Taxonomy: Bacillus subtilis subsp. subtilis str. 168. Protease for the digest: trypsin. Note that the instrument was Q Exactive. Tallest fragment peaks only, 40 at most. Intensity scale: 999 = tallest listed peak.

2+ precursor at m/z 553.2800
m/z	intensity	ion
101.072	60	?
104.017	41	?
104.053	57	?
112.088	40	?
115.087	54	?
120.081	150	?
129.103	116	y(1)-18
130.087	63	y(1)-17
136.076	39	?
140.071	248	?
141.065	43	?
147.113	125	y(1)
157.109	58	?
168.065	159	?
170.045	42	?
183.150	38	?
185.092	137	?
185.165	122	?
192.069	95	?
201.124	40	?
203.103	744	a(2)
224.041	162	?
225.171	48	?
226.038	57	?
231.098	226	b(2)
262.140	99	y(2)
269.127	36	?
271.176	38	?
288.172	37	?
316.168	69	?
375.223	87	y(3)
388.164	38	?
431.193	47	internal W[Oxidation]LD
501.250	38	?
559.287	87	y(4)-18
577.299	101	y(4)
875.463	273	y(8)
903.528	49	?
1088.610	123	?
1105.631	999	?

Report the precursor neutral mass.
Neutral mass = 2 × (m/z − 1.00728) = 1104.545 Da.

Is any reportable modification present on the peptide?
Yes, as follows: oxidation on W7.

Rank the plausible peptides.
TEGGAIW[Oxidation]LDK (probable, 90%)

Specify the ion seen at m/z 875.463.
At m/z 875.463 the ion is y(8), which denotes the last 8 residues (GGAIWLDK), charge 1+.

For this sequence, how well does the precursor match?
Referenced to the computed m/z of 553.2798, the error is +0.3 ppm.

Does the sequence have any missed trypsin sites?
Missed sites: 0.

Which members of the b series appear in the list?
b2.